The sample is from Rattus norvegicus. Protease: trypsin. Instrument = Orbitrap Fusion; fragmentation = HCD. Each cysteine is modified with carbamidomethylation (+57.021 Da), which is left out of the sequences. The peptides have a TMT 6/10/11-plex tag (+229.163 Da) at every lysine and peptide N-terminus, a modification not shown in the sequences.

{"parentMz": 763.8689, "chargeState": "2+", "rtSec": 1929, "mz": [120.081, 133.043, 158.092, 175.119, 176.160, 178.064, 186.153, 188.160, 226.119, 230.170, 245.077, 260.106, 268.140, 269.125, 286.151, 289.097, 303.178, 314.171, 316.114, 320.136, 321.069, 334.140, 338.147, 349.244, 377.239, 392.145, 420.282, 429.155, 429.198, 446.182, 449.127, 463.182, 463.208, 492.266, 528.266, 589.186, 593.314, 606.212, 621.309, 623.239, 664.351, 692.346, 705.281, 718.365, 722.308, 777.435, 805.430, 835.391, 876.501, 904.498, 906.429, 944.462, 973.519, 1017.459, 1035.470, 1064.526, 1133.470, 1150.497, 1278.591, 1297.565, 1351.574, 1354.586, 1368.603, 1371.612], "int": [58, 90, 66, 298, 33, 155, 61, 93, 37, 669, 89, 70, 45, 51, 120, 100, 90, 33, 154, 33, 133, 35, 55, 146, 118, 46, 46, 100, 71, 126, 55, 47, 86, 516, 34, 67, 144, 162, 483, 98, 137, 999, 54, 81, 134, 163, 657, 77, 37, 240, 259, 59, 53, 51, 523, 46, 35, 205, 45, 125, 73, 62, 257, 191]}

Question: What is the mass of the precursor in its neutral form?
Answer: 1525.723 Da [(m/z − 1.00728) × 2].

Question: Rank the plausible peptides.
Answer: FDEAIVCCQR (confident, 99%)

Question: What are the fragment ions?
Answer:
mz,ion
175.119,y1
303.178,y2
463.208,y3
623.239,y4
722.308,y5
835.391,y6
906.429,y7
1035.470,y8
1150.497,y9
377.239,b1
492.266,b2
621.309,b3
692.346,b4
805.430,b5
904.498,b6
1064.526,b7
158.092,y1-17
286.151,y2-17
446.182,y3-17
606.212,y4-17
705.281,y5-17
1017.459,y8-18
1133.470,y9-17
349.244,a1
593.314,a3
664.351,a4
777.435,a5
876.501,a6
245.077,internal DE
260.106,internal VC
289.097,internal CQ
314.171,internal EAI
316.114,internal DEA
321.069,internal CC
429.198,internal DEAI
449.127,internal CCQ
120.081,immonium F
133.043,immonium C(cam)
230.170,tag ion

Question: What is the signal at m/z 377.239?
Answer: The ion b1 gives the peak at m/z 377.239; it corresponds to the first residue (F), charge 1+.

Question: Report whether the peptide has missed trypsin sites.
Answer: There are none.

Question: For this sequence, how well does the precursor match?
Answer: Referenced to the computed m/z of 763.8683, the error is +0.8 ppm.

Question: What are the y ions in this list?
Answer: y1, y2, y3, y4, y5, y6, y7, y8 and y9.